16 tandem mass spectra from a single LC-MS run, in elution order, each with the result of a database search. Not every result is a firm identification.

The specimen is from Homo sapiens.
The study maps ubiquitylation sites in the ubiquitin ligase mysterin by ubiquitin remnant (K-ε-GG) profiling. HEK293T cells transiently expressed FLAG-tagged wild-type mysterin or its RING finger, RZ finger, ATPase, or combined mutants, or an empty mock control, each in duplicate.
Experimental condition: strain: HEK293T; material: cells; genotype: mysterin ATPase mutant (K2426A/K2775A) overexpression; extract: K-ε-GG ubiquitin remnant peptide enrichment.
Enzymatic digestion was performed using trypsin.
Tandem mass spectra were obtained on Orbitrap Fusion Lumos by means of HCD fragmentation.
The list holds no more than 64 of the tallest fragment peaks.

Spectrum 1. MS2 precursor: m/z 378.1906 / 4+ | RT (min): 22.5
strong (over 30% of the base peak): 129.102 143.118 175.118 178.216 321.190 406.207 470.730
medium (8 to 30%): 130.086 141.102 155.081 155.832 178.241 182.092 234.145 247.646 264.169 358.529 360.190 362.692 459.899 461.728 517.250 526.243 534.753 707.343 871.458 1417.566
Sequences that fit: {"QAK(+114.04)QESTEYRR": "99%"}
Modifications: a diglycine remnant of ubiquitin on K3 | Elemental formula: C61H100N22O23 | Cleavages seen: 6 of 10 | Protein's organism: Homo sapiens
Peaks accounted for:
| m/z | ion |
|---|---|
| 175.118 | y1 |
| 247.646 | y3^2+ |
| 362.692 | y5^2+ |
| 406.207 | y6^2+ |
| 470.730 | y7^2+ |
| 534.753 | y8^2+ |
| 707.343 | y5-NH3 |
| 461.728 | y7-H2O^2+ |
| 526.243 | y8-NH3^2+ |
| 182.092 | b2-H2O |

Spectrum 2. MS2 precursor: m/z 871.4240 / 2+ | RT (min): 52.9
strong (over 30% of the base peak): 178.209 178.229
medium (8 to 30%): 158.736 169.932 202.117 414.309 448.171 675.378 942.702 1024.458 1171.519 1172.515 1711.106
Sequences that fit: {"INTK(+114.04)FFQEENTEK": "60%"}
Peaks accounted for:
| m/z | ion |
|---|---|
| 1024.458 | y8 |
| 1171.519 | y9 |
| 1172.515 | y9 isotope |

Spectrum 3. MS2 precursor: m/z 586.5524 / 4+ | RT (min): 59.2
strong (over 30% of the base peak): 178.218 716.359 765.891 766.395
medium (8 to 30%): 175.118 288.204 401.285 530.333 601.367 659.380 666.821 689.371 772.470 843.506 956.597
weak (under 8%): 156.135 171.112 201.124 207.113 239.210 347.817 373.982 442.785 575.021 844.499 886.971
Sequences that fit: {"AVEEEDKMTPEQLAIK(+114.04)NVGK": "85%"}
Modifications: a diglycine remnant of ubiquitin on K16 | Elemental formula: C99H167N27O36S | Cleavages seen: 5 of 19 | Protein's organism: Homo sapiens
Peaks accounted for:
| m/z | ion |
|---|---|
| 659.380 | y5 |
| 772.470 | y6 |
| 843.506 | y7 |
| 956.597 | y8 |
| 171.112 | b2 |

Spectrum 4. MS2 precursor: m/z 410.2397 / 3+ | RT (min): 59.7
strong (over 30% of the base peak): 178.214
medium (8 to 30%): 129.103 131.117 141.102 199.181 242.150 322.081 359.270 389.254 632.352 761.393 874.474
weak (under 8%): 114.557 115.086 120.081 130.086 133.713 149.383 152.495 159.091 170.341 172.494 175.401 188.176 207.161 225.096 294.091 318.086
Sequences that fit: {"IQILEGWK(+114.04)K": "98%"}
Modifications: a diglycine remnant of ubiquitin on K8 | Elemental formula: C57H93N15O15 | Cleavages seen: 5 of 8 | Protein's organism: Homo sapiens
Peaks accounted for:
| m/z | ion |
|---|---|
| 389.254 | y2 |
| 632.352 | y4 |
| 761.393 | y5 |
| 874.474 | y6 |
| 242.150 | b2 |
| 129.103 | y1-H2O |
| 130.086 | y1-NH3 |
| 159.091 | immonium W |

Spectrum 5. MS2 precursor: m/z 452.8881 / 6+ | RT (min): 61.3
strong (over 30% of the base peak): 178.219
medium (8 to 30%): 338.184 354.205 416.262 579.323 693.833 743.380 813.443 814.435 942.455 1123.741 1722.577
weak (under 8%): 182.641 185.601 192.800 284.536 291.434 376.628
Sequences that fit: {"VYMGHGGK(+114.04)PWVSDFSHPHYLAGR": "60%"}
Peaks accounted for:
| m/z | ion |
|---|---|
| 416.262 | y4 |
| 579.323 | y5 |
| 813.443 | y7 |
| 693.833 | y12^2+ |

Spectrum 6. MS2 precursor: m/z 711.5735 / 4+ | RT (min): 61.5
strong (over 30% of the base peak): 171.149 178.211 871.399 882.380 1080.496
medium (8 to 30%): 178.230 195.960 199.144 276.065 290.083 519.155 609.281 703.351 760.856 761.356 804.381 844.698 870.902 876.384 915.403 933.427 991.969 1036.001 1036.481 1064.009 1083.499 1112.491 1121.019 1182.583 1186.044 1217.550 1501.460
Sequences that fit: {"VVC(+57.02)DENGSK(+114.04)GYGFVHFETQEAAER": "90%"}
Modifications: carbamidomethylation on C3 and a diglycine remnant of ubiquitin on K9 | Elemental formula: C121H179N35O43S | Cleavages seen: 10 of 23 | Protein's organism: Homo sapiens
Peaks accounted for:
| m/z | ion |
|---|---|
| 804.381 | y7 |
| 933.427 | y8 |
| 1080.496 | y9 |
| 1217.550 | y10 |
| 609.281 | y10^2+ |
| 760.856 | y13^2+ |
| 870.902 | y15^2+ |
| 991.969 | y16^2+ |
| 1121.019 | y19^2+ |
| 915.403 | y23^3+ |
| 199.144 | b2 |
| 171.149 | a2 |
| 276.065 | int. C(+57.02)D |
| 761.356 | y13^2+ isotope |

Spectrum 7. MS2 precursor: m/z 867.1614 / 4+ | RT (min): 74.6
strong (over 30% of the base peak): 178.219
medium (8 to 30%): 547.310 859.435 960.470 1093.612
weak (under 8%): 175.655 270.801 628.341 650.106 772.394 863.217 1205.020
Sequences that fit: {"STLHPVGC(+57.02)EDDQSLSK(+114.04)YEFVVTSGSPVAADR": "60%"}
Peaks accounted for:
| m/z | ion |
|---|---|
| 628.341 | y6 |
| 772.394 | y8 |
| 859.435 | y9 |
| 960.470 | y10 |

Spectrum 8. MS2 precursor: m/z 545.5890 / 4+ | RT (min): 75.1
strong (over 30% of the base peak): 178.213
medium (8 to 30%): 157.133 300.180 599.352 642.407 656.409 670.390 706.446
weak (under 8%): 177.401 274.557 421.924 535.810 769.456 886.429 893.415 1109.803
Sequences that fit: {"ALASLGKPLHPLLVVAPNQLK": "60%"}
Peaks accounted for:
| m/z | ion |
|---|---|
| 599.352 | y5 |
| 300.180 | y5^2+ |
| 670.390 | y6 |
| 769.456 | y7 |
| 656.409 | b13^2+ |
| 157.133 | a2 |

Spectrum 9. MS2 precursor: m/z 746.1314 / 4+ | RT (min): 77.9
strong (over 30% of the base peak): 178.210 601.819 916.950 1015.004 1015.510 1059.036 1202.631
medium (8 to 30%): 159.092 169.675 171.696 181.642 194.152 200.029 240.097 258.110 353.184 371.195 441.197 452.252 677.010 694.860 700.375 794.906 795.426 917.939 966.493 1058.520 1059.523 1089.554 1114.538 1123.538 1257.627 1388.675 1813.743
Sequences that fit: {"EQIVGPLESPVEDSLWPYK(+114.04)GRPENK": "90%"}
Modifications: a diglycine remnant of ubiquitin on K19 | Elemental formula: C133H205N35O43 | Cleavages seen: 10 of 24 | Protein's organism: Homo sapiens
Peaks accounted for:
| m/z | ion |
|---|---|
| 700.375 | y6 |
| 1202.631 | y9 |
| 601.819 | y9^2+ |
| 694.860 | y10^2+ |
| 794.906 | y12^2+ |
| 916.950 | y14^2+ |
| 966.493 | y15^2+ |
| 1015.004 | y16^2+ |
| 677.010 | y16^3+ |
| 1058.520 | y17^2+ |
| 258.110 | b2 |
| 371.195 | b3 |
| 1114.538 | y18-NH3^2+ |
| 240.097 | b2-H2O |
| 353.184 | b3-H2O |
| 452.252 | b4-H2O |
| 441.197 | int. PVED |
| 159.092 | immonium W |
| 1015.510 | y16^2+ isotope |

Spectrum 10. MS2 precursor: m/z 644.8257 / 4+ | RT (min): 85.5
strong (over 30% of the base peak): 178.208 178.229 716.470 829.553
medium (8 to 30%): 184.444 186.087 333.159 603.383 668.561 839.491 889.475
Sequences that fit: {"GQFNFDHPDAFDNELILK(+114.04)TLK": "90%"}
Modifications: a diglycine remnant of ubiquitin on K18 | Elemental formula: C117H174N30O36 | Cleavages seen: 5 of 20 | Protein's organism: Homo sapiens
Peaks accounted for:
| m/z | ion |
|---|---|
| 603.383 | y4 |
| 716.470 | y5 |
| 829.553 | y6 |
| 186.087 | b2 |
| 333.159 | b3 |

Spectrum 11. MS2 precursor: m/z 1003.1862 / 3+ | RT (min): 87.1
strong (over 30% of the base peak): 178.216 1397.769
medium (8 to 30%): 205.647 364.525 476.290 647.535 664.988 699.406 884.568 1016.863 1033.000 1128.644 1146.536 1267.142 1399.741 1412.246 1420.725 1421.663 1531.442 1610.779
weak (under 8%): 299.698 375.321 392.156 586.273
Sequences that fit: {"APPPLPPVYSMETETPTAEDIQLLK(+114.04)R": "60%"}
Peaks accounted for:
| m/z | ion |
|---|---|
| 884.568 | y6 |
| 1128.644 | y8 |
| 1397.769 | y11 |
| 476.290 | b5 |
| 1610.779 | b15 |

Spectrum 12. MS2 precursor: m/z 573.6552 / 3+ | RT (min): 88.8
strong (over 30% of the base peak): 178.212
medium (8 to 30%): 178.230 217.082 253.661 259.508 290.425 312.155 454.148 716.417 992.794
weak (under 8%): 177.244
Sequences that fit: {"TDAPLMQFK(+114.04)SILLK": "45%", "TDAPLMQFKSILLK(+114.04)": "15%"}
Peaks accounted for (first sequence):
| m/z | ion |
|---|---|
| 716.417 | y11^2+ |
| 217.082 | b2 |

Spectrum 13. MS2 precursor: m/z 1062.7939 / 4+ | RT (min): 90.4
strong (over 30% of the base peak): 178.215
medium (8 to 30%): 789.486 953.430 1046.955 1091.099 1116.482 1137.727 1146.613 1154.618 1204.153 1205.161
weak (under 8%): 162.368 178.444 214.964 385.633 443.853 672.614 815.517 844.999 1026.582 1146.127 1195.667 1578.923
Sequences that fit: {"YYPTAEEVYGPEVETIVQEEDTQPLTEPIIKPVK(+114.04)TK": "40%", "YYPTAEEVYGPEVETIVQEEDTQPLTEPIIK(+114.04)PVKTK": "20%"}
Peaks accounted for (first sequence):
| m/z | ion |
|---|---|
| 1137.727 | y9 |
| 789.486 | y13^2+ |
| 1154.618 | y19^2+ |
| 1204.153 | y20^2+ |
| 953.430 | b8 |
| 1116.482 | b9 |
| 844.999 | y14-NH3^2+ |

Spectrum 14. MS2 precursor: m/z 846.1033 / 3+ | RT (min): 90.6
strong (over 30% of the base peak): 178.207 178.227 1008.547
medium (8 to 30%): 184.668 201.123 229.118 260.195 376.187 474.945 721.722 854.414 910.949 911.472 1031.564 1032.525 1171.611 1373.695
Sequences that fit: {"DIFVK(+114.04)LTTMAMYPHVTQADLK": "90%"}
Modifications: a diglycine remnant of ubiquitin on K5 | Elemental formula: C114H182N28O33S2 | Cleavages seen: 6 of 20 | Protein's organism: Homo sapiens
Peaks accounted for:
| m/z | ion |
|---|---|
| 260.195 | y2 |
| 1008.547 | y9 |
| 1171.611 | y10 |
| 1373.695 | y12 |
| 229.118 | b2 |
| 376.187 | b3 |
| 201.123 | a2 |

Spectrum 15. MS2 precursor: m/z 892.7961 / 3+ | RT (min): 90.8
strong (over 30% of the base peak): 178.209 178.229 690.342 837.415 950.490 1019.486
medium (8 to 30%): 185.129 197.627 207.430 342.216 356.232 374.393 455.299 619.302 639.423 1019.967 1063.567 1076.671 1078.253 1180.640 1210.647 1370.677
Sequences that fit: {"AILK(+114.04)VPEDPTQC(+57.02)FLLFANQTEK": "90%"}
Modifications: a diglycine remnant of ubiquitin on K4 and carbamidomethylation on C12 | Elemental formula: C120H190N30O37S | Cleavages seen: 9 of 21 | Protein's organism: Homo sapiens
Peaks accounted for:
| m/z | ion |
|---|---|
| 619.302 | y5 |
| 690.342 | y6 |
| 837.415 | y7 |
| 950.490 | y8 |
| 1063.567 | y9 |
| 1210.647 | y10 |
| 1370.677 | y11 |
| 1019.486 | y17^2+ |
| 185.129 | b2 |
| 639.423 | b5 |
| 342.216 | int. K(+114.04)V |
| 356.232 | int. LK(+114.04) |
| 455.299 | int. LK(+114.04)V |

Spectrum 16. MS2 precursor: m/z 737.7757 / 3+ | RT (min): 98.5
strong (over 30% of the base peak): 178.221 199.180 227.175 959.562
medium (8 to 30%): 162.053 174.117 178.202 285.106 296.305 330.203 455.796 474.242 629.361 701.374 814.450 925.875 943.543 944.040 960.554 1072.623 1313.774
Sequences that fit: {"ILVPTQFVGAIIGK(+114.04)EGLTIK": "80%", "ILVPTQFVGAIIGKEGLTIK(+114.04)": "10%"}
Protein's organism: Homo sapiens
Peaks accounted for (first sequence):
| m/z | ion |
|---|---|
| 959.562 | y8 |
| 1072.623 | y9 |
| 1313.774 | y12 |
| 943.543 | y17^2+ |
| 629.361 | y17^3+ |
| 227.175 | b2 |
| 199.180 | a2 |
| 944.040 | y17^2+ isotope |